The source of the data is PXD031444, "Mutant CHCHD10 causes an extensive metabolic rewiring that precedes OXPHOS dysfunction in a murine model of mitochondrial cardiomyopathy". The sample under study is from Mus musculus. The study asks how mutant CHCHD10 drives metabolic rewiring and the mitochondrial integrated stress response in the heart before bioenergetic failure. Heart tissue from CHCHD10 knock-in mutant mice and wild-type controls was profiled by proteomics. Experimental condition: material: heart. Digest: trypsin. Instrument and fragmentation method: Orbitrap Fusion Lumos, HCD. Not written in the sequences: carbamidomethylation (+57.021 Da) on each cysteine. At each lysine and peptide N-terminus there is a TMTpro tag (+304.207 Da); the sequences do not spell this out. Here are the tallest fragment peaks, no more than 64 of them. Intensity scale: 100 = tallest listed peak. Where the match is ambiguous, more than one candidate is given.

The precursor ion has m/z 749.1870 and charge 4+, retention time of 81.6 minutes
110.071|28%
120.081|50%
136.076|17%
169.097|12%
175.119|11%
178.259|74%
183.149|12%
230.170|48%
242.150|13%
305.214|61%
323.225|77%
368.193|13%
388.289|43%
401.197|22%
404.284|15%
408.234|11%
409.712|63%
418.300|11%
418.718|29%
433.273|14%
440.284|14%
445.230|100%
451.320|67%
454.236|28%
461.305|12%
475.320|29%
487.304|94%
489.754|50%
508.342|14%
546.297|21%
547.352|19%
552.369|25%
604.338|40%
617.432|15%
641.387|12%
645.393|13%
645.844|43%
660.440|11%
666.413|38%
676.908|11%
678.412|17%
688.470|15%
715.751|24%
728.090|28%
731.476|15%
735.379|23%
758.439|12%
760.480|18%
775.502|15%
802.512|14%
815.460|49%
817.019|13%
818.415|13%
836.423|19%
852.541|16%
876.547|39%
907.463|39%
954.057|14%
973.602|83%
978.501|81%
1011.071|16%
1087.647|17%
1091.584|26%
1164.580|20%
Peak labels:
451.320  y_1 +K
552.369  y_2 +T
666.413  y_3 +N
876.547  y_5 +PI
973.602  y_6 +P
487.304  y_6²⁺
1087.647  y_7 +N
760.480  y_8²⁺ +K
817.019  y_9²⁺ +L
852.541  y_10²⁺ +A
433.273  b_1 +Q
604.338  b_3 +GN
735.379  b_4 +M
836.423  b_5 +T
907.463  b_6 +A
978.501  b_7 +A
1091.584  b_8 +L
954.057  b_13²⁺
1011.071  b_14²⁺ +N
818.415  b_5-H2O
617.432  int. ALK
660.440  int. LKN
688.470  int. AALK
731.476  int. ALKN
305.214  intact tag
Ranking: {"QGNMTAALQAALKNPPINTK": "fairly confident"}
Formula: C113[13C]21H228N30[15N]6O37S
Mass error: -4.2 ppm
Matched intensity: 43%
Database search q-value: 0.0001
Source protein: Actin-related protein 2/3 complex subunit 5 (Arpc5, Q9CPW4)
Taxon: Mus musculus